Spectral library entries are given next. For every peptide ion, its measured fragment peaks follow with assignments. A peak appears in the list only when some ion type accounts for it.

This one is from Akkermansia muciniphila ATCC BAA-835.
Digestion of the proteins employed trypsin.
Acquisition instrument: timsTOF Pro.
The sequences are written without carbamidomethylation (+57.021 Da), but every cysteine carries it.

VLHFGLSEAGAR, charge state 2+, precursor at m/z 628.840
(350.216 12) "b3"
(374.211 5) "y4"
(479.276 1) "b4-H2O"
(497.286 7) "b4"
(503.252 1) "y5"
(554.312 2) "b5"
(579.308 6) "y11++"
(590.290 4) "y6"
(667.384 1) "b6"
(703.379 2) "y7"
(742.380 2) "y8-H2O"
(760.388 17) "y8"
(889.455 2) "y9-H2O"
(907.461 17) "y9"
(1044.517 46) "y10"
(1256.670 100) "p"
Match probability: 99%